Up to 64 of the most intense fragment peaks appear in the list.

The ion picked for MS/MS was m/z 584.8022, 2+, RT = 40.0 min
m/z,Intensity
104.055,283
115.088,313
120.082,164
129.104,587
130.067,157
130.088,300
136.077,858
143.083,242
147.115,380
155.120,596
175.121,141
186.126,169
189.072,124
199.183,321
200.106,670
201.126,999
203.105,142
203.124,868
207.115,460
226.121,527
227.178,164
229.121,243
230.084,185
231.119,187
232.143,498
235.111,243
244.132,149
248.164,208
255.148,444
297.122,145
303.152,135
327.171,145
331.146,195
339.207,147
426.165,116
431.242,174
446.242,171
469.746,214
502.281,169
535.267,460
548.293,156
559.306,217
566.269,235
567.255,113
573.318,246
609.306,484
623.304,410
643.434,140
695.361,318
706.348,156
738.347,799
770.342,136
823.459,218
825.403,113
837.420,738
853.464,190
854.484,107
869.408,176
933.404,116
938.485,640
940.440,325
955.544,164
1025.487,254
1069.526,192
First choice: VMDKFNWTK
How sure: 0.99
Other possibilities: none in contention
Mass error: +13.0 ppm
Cleavages seen: 7 of 8
Observed mass: 1167.590 Da
Marked peaks:
147.12 y1
248.16 y2
548.29 y4
695.36 y5
823.46 y6
938.49 y7
469.75 y7^2
1069.53 y8
535.27 y8^2
231.12 b2
129.10 y1-18
130.09 y1-17
203.12 a2
104.06 imm(M)
120.08 imm(F)
Another precursor seems to contribute: AAGMVEYVDGR (2+, m/z 584.28): b2 143.08, y1 175.12, b3 200.11, y2 232.14, b4 331.15, y4 446.24, y5 609.31, y6 738.35, y7 837.42, y9 1025.49

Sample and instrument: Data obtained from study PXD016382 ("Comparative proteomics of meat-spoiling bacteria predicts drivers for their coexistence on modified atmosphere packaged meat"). Conditions of this sample: material: bacterial cells; medium: meat simulation medium; time: exponential growth phase. The sample was digested using trypsin. Peptides were fragmented with HCD and the spectra were recorded on Q Exactive HF-X.